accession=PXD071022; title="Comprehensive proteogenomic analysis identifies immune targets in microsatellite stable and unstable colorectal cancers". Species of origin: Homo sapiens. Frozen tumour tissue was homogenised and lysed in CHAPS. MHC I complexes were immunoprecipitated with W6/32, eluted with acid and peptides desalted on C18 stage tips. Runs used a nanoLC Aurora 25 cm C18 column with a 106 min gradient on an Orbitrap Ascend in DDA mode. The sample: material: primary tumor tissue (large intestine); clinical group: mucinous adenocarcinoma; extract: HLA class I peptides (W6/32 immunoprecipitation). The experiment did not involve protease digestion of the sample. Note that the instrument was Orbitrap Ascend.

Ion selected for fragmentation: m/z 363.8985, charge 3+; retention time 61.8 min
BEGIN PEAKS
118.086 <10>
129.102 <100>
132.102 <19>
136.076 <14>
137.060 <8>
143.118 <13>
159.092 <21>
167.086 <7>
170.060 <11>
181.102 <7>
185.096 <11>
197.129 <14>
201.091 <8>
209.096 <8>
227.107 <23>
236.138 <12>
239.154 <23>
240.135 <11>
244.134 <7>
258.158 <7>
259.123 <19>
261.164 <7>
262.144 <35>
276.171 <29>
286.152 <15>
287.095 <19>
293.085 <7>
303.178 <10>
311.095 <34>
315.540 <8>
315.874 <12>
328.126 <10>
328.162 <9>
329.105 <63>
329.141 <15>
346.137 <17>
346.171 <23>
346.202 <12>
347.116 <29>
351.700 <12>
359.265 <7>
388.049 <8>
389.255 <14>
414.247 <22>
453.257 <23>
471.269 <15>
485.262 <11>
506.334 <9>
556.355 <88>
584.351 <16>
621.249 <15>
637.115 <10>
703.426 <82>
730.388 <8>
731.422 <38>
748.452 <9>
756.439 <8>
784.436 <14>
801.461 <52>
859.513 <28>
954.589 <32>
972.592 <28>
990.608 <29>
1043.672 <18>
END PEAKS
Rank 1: REKGIFKLV
How sure: near certain, 99%
Modified residues: none | Molecular formula: C51H88N14O12 | Calculated monoisotopic mass: 1088.6706 Da | Explained intensity: 34% | Cleavages seen: 7 of 8 | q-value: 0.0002
Annotated peaks: [(118.09, "y1+"), (359.27, "y3+"), (506.33, "y4+"), (286.15, "b2+"), (414.25, "b3+"), (471.27, "b4+"), (236.14, "b4++"), (584.35, "b5+"), (731.42, "b6+"), (859.51, "b7+"), (972.59, "b8+"), (453.26, "b4-H2O+"), (954.59, "b8-H2O+"), (258.16, "a2+"), (556.36, "a5+"), (703.43, "a6+"), (389.26, "IFK internal")]